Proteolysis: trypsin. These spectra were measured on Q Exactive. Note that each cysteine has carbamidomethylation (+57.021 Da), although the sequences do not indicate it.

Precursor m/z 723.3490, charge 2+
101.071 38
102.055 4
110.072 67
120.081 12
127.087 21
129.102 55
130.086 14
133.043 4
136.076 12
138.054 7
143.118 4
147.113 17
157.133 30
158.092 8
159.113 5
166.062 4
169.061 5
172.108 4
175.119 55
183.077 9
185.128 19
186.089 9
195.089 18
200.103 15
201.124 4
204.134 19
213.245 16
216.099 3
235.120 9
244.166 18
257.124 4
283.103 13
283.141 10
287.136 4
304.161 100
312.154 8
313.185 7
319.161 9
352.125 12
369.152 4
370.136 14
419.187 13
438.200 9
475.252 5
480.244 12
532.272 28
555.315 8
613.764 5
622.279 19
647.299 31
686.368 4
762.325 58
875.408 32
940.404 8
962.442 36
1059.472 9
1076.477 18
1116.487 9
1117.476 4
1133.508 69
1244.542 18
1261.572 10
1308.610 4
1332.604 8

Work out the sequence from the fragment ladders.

The precursor at m/z 723.3490, charge 2+, has a neutral mass of 1444.683 Da.

We read the y series from the C-terminus, starting from water plus a proton (19.018):
y1 175.119: +156.101 = R
y2 304.161: +129.042 = E
y3 419.187: +115.026 = D
y4 532.272: +113.085 = L/I
y5 647.299: +115.027 = D
y6 762.325: +115.026 = D
y7 875.408: +113.083 = L/I
y8 962.442: +87.034 = S
y9 1076.477: +114.035 = N
y10 1133.508: +57.031 = G
y11 1261.572: +128.064 = Q
y12 1332.604: +71.032 = A
Beyond the last y ion, up to the whole peptide (MH+): 113.09 = L/I

b ions, from the N-terminus, starting at a proton (1.007):
b2 185.128: +184.121 = possibly A + L/I (order not shown)
b3 313.185: +128.057 = Q

The peptide matched here is IAQGNSIDDIDER; its mass is calculated as 1444.679 Da. Caveat: nothing in these steps tells L from I.

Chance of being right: 99%
Peak annotations:
304.161	y2
1133.508	y10
762.325	y6
175.119	y1
101.071	immonium Q
962.442	y8
875.408	y7
647.299	y5
157.133	a2
532.272	y4
185.128	b2
622.279	y11-H2O(2+)
1244.542	y11-NH3
1076.477	y9
200.103	AQ internal
419.187	y3
1261.572	y11
1116.487	y10-NH3
158.092	y1-NH3
1332.604	y12
313.185	b3
201.124	SI internal
102.055	immonium E
257.124	AQG internal
287.136	y2-NH3
172.108	AQ-CO internal